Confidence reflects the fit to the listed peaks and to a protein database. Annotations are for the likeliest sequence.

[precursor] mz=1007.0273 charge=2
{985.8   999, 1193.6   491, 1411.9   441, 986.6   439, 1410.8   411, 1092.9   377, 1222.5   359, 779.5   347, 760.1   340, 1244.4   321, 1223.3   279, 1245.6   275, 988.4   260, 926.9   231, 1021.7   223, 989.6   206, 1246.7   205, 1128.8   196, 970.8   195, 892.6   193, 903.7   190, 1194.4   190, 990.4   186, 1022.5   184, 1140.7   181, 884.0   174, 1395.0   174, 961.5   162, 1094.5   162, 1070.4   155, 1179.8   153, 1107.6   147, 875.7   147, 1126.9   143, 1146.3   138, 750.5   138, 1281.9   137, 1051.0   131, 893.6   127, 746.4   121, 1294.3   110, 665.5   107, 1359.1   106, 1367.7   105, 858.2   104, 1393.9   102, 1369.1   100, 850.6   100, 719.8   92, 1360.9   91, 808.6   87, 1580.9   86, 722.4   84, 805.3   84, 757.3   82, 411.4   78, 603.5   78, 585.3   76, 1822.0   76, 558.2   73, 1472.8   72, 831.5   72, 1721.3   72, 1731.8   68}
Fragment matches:
| m/z | ion |
|---|---|
| 665.5 | y5 |
| 779.5 | y6 +N |
| 892.6 | y7 +L |
| 1021.7 | y8 +E |
| 1092.9 | y9 +A |
| 1410.8 | y11 +FK[Carbamyl] |
| 1580.9 | y13 +GI |
| 884.0 | y15(2+) +AD |
| 603.5 | b6 |
| 750.5 | b7 +F |
| 1393.9 | y11-NH3 |
| 585.3 | b6-H2O |
| 903.7 | b8-H2O |
| 1822.0 | b16-NH3 |
| 722.4 | a7 |
| 893.6 | y7 13C |
| 1022.5 | y8 13C |
| 1411.9 | y11 13C |
Rank 1: FVADGIFK[Carbamyl]AELNEFLTR, probability 90%
Modified residues: carbamylation on K8
Calculated monoisotopic mass: 2012.0367 Da
Mass error: +1.6 ppm
Bond coverage: 9 of 16
Neutral mass: 2012.040 Da

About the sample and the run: Species in the dataset: Homo sapiens and Mus musculus. Sample conditions: method: CID, ion trap MS/MS peak list (MaxQuant). The proteins were cleaved with trypsin. Low-resolution MS/MS; allow 0.5 m/z on fragment masses.